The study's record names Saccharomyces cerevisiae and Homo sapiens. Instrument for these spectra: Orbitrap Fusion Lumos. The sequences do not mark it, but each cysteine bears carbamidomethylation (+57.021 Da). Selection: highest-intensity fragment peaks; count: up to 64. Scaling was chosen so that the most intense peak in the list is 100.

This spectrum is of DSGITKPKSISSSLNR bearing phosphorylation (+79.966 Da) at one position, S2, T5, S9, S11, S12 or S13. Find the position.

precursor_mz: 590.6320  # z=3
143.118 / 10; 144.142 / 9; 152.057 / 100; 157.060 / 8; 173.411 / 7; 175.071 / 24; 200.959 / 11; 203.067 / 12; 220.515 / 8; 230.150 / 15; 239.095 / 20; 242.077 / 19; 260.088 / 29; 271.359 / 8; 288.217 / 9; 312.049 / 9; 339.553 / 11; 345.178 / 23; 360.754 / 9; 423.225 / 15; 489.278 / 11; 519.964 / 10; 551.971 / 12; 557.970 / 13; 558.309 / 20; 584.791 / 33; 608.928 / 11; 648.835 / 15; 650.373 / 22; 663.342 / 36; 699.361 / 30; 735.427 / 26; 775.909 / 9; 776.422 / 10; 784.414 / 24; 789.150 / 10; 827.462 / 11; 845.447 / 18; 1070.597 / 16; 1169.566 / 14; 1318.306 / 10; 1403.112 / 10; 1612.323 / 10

Putting the modification on S9 matches y6 at 663.342 and y7 at 776.422; putting it on S11 does not. S9 accounts for y6 at 663.342 and y7 at 776.422, which S12 cannot do. ion(s): y10++ at 584.791, y11++ at 648.835 and b8 at 827.462 | fits: S9 | does not fit: T5. It sits on S9: DSGITKPKS(+79.97)ISSSLNR.

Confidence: 98%
Annotated peaks: a2 175.071; b2 203.067; TK internal 230.150; b3-H2O 242.077; b3 260.088; y8-H3PO4++ 423.225; y4 489.278; precursor-H3PO4+++ 557.970; precursor-H3PO4+++ M+1 558.309; y10++ 584.791; y11++ 648.835; y12-H3PO4++ 650.373; y6 663.342; b7 699.361; y14-H3PO4++ 735.427; y7 776.422; y14++ 784.414; b8 827.462; y8-H3PO4 845.447; y10-H3PO4 1070.597